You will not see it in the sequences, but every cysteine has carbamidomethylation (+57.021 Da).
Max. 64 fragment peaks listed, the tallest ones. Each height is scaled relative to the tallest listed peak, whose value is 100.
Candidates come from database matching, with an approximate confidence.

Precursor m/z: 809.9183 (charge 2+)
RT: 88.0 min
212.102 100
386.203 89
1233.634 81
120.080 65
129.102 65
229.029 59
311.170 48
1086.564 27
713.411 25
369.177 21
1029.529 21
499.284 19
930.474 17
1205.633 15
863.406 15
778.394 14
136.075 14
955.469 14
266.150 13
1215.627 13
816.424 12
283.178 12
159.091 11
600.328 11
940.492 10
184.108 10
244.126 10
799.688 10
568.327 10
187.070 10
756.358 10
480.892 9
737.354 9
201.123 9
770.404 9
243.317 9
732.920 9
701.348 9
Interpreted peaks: y4 at 386.203 | b2 at 244.126 | b5 at 499.284 | b6 at 600.328 | b7 at 713.411 | b9 at 930.474 | b10 at 1029.529 | b11 at 1086.564 | b12 at 1233.634 | y4-NH3 at 369.177 | b12-H2O at 1215.627 | a12 at 1205.633 | int PN-CO at 184.108 | int VT at 201.123 | int PN at 212.102 | int PNV at 311.170 | imm F at 120.080
Shortlist:
  KDGVVTIGCVGFPNVG | firm
Modified residues: only the fixed ones
Chemical formula: C71H115N19O22S
Calculated monoisotopic mass: 1617.8185 Da
Intensity explained: 64%
Cleavages seen: 8 of 15
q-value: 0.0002
From protein: Guanine nucleotide-binding protein-like 1 (GNL1, P36915)
Residues: 357-372
Species: Homo sapiens
Residues whose order the peaks leave open: K1-D2, G3-V5, G8-C9, P13-G16

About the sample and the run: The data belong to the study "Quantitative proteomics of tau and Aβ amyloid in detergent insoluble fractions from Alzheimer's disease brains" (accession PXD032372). In terms of species, the sample is from Homo sapiens. Digest: Lys-N. Instrument = Orbitrap Eclipse; fragmentation = HCD.